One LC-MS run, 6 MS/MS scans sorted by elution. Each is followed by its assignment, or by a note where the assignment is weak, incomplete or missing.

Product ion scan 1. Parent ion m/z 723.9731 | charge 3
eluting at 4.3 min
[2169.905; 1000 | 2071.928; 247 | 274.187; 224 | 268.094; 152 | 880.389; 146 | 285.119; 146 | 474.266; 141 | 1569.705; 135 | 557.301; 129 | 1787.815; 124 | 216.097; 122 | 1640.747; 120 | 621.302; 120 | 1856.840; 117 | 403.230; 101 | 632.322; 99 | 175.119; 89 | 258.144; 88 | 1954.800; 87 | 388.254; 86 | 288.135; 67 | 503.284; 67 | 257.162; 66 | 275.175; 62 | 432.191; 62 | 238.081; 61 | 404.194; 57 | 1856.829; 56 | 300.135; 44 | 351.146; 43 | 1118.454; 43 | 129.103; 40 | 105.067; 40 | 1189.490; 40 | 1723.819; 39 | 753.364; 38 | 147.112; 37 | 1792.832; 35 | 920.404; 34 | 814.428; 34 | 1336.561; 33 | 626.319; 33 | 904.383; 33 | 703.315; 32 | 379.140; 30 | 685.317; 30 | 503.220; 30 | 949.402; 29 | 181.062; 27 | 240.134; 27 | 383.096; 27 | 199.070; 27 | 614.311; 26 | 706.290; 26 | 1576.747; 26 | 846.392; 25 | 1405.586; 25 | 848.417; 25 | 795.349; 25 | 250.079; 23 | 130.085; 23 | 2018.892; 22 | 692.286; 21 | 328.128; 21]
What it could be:
1. YSEYDPKQGC(cam)FIC(gsh)VR (0.40)
Fragment ions:
2169.905 parent+
274.187 y2+
175.119 y1+
257.162 y2-NH3+
795.349 y4+

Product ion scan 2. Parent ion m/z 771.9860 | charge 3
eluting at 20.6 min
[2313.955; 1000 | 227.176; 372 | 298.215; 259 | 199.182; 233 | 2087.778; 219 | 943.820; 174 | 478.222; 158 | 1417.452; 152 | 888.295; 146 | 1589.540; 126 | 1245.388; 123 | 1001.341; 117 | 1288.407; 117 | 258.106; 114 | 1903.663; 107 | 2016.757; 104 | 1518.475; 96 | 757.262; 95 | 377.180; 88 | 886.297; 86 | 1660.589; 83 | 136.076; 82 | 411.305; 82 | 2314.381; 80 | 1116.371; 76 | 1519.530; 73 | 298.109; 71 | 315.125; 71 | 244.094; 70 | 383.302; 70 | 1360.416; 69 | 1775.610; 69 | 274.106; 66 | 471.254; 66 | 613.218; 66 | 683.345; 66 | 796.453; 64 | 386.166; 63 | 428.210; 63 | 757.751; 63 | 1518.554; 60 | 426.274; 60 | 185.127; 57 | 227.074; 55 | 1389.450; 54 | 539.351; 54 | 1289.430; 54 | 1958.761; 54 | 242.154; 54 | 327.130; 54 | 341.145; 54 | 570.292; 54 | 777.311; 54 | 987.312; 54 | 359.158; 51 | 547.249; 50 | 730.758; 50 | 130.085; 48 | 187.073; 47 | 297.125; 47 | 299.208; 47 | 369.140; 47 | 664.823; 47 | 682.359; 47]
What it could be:
1. LLALQDAATGDEDDC(gsh)TSDR (0.90)
Precursor error: -0.5 ppm | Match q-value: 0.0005
Fragment ions:
2313.955 parent+
227.176 b2+
298.215 b3+
199.182 a2+
2087.778 y17+
943.820 y15-NH3++
478.222 y4+
1417.452 y10+
888.295 y14++
1589.540 y12+
1245.388 y8+
1001.341 y6+
1903.663 y15+
2016.757 y16+
1518.475 y11+
377.180 y3+
886.297 y5+
1660.589 y13+
1116.371 y7+
244.094 int QD
1360.416 y9+
1775.610 y14+
274.106 int TGD
796.453 b8+
386.166 int QDAA
426.274 int LALQ
539.351 b5+
359.158 int DAAT
187.073 int DA

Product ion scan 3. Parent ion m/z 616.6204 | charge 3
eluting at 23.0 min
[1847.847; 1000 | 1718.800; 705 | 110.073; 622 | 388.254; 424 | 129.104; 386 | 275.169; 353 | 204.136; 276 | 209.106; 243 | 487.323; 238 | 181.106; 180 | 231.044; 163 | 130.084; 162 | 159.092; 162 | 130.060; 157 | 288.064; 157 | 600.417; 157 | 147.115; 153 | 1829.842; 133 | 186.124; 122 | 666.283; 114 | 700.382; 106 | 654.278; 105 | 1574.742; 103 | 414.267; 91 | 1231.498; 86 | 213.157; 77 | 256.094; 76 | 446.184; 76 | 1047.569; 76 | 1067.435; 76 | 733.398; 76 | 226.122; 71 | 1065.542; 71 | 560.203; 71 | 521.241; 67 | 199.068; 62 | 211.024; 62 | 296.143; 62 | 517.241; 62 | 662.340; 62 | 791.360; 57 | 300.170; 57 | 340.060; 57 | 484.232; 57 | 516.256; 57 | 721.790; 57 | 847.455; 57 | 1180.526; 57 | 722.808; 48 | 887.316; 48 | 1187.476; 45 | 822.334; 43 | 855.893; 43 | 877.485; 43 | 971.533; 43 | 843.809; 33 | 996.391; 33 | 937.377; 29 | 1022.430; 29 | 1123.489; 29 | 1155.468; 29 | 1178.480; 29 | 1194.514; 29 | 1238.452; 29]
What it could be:
1. HASKDDC(gsh)WLVIAGK (0.85)
Precursor error: +2.8 ppm | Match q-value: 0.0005
Fragment ions:
1847.847 parent+
110.073 Imm-H
388.254 y4+
129.104 y1-H2O+
275.169 y3+
204.136 y2+
209.106 b2+
487.323 y5+
181.106 a2+
130.084 y1-NH3+
159.092 Imm-W
600.417 y6+
147.115 y1+
186.124 y2-H2O+
654.278 b6+
446.184 int SKDD
521.241 b5-H2O+
721.790 b10-H2O++
855.893 y13++

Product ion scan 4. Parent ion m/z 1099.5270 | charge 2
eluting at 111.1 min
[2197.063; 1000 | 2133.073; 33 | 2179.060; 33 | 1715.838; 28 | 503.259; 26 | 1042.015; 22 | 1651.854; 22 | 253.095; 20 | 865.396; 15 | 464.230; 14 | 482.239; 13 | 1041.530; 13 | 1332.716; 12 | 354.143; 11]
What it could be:
1. DHTKPVQQVLADM(ox)TNGGVDR with an M+1 precursor (0.55)
2. DHTKPVQQVLADM(ox)TN(deam)GGVDR (0.25)
The extra dalton could be deamidation or an isotope peak.
Fragment ions (top candidate):
1715.838 y16+
503.259 y5+
1651.854 y16-CH4SO+
253.095 b2+
865.396 y8+
464.230 b4-H2O+
482.239 b4+
1041.530 y19++
354.143 b3+

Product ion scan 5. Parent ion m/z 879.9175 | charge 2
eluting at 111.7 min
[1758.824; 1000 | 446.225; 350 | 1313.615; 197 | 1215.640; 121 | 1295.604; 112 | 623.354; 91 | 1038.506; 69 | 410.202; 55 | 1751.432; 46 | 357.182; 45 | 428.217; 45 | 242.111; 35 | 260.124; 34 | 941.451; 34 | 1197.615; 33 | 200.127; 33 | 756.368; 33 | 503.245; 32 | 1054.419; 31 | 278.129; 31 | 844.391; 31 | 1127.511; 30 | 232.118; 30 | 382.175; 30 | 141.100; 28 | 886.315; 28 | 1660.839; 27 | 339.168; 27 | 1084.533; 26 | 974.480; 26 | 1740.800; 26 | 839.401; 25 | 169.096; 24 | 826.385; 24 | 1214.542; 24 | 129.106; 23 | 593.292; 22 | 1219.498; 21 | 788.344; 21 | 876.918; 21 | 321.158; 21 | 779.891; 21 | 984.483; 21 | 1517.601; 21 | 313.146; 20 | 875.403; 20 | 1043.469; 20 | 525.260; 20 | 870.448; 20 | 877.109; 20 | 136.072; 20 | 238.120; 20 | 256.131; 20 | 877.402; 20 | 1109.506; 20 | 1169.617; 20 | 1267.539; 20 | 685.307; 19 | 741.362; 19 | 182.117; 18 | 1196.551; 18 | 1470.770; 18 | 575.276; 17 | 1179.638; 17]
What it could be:
1. KLPSQS(ph)PPPDSVPASTA (0.85)
2. KLPS(ph)QSPPPDSVPASTA (0.10)
These differ only in where the modification sits.
Precursor error: -1.8 ppm
Fragment ions (top candidate):
1758.824 parent+
446.225 y5+
1313.615 b12+
1215.640 b12-H3PO4+
1295.604 b12-H2O+
623.354 b6-H3PO4+
1038.506 y11+
428.217 y5-H2O+
260.124 y3-H2O+
941.451 y10+
844.391 y9+
1127.511 b10+
826.385 y9-H2O+
1214.542 b11+
593.292 int PPPDSV
1109.506 b10-H2O+
741.362 b14++
1196.551 b11-H2O+
1470.770 b15-H3PO4+

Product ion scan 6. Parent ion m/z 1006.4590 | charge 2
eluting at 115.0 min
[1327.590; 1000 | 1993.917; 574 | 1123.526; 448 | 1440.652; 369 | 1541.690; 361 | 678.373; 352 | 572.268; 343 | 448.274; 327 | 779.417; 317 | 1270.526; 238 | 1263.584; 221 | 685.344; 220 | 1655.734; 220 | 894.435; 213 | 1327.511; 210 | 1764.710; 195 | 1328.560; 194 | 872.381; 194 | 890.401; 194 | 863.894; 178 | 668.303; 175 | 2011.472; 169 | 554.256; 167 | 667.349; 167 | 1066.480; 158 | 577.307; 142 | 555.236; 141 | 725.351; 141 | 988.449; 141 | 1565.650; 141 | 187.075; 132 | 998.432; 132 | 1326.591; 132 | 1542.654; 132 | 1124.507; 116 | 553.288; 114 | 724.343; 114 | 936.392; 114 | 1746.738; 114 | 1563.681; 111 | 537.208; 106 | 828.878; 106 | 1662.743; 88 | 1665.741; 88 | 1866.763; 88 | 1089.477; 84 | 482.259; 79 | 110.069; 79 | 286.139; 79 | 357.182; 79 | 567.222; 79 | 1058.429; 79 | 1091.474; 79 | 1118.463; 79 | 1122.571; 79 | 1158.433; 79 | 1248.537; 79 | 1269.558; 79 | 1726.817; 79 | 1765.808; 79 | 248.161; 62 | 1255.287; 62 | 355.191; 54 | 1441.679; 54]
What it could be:
1. DAVANTLGM(ox)GGDN(deam)TTETVTK (0.99)
Precursor error: -0.9 ppm | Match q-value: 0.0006
Fragment ions:
1327.590 y13+
1123.526 y11+
1440.652 y14+
1541.690 y15+
678.373 y6+
572.268 b6+
448.274 y4+
779.417 y7+
1270.526 y12+
685.344 b7+
1655.734 y16+
894.435 y8+
872.381 b9-NH3+
863.894 y17++
554.256 b6-H2O+
667.349 b7-H2O+
1066.480 y10+
555.236 b6-NH3+
725.351 b8-NH3+
187.075 b2+
1746.738 b18-H2O+
286.139 b3+
357.182 b4+
1118.463 b12+
248.161 y2+

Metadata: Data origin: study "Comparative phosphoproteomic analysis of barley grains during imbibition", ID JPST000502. Recorded for this sample: organism: Hordeum vulgare; strain: Golden Promise; material: embryo; extract: phosphopeptide enrichment (HAMMOC, titania). Proteins were subjected to digestion with trypsin. Measurements were performed with TripleTOF 5600 as the instrument.